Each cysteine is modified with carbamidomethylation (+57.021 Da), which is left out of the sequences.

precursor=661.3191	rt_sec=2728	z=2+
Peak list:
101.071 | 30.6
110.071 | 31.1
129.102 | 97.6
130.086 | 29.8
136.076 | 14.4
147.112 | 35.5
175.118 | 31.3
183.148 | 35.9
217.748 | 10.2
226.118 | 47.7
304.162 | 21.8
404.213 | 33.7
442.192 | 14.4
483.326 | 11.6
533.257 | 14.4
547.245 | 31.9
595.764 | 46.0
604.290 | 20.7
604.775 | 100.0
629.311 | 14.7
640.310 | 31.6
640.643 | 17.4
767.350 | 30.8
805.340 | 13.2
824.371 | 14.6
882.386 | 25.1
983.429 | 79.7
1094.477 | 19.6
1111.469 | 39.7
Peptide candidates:
  LPQTDYAEGAEK (prob. 0.99)
Modifications: none
Molecular formula: C57H88N14O22
Matched intensity: 79%
Protein: Phenylalanine--tRNA ligase beta subunit (pheT, A0ABM5LZQ7)
Residues: 196-207
Organism: Bacillus atrophaeus
Measured neutral mass: 1320.624 Da
Fragment annotation:
101.071 immonium Q
129.102 y1-H2O
130.086 y1-NH3
136.076 immonium Y
147.112 y1
183.148 a2
226.118 int PQ
404.213 y4
442.192 int PQTD
533.257 y5
547.245 y10-H2O++
595.764 y11-H2O++
604.290 y6
604.775 y11++
767.350 y7
882.386 y8
983.429 y9
1094.477 y10-NH3
1111.469 y10

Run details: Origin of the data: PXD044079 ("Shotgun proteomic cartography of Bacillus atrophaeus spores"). The biological source of the sample is Bacillus atrophaeus ATCC 9372. Sample conditions: strain: ATCC 9372; material: spores; extract: SDS-PAGE single band, trypsin digest. The enzyme used for digestion was trypsin. The measurements were made on Q Exactive HF.